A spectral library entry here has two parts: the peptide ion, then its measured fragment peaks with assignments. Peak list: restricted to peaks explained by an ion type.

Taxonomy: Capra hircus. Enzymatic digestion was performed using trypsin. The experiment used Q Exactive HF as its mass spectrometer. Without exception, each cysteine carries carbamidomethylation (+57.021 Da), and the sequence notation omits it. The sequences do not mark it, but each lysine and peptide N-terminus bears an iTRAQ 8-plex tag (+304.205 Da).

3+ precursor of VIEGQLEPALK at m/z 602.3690
  101.071[97] = imm Q
  102.055[300] = imm E
  169.097[385] = PA internal
  186.087[239] = GQ internal
  243.134[134] = IE internal
  282.180[45] = PAL internal
  282.702[40] = y2^2
  297.120[72] = EGQ-H2O internal
  305.209[289] = intact tag
  315.130[46] = EGQ internal
  366.747[124] = y4^2
  376.282[103] = a1
  404.277[1000] = b1
  451.314[674] = y1
  517.361[475] = b2
  564.399[416] = y2
  618.413[44] = a3
  635.436[256] = y3
  646.405[365] = b3
  703.427[212] = b4
  732.487[513] = y4
  803.487[162] = a5
  831.483[761] = b5
  944.576[120] = b6
  1073.607[64] = b7
P(correct): 99%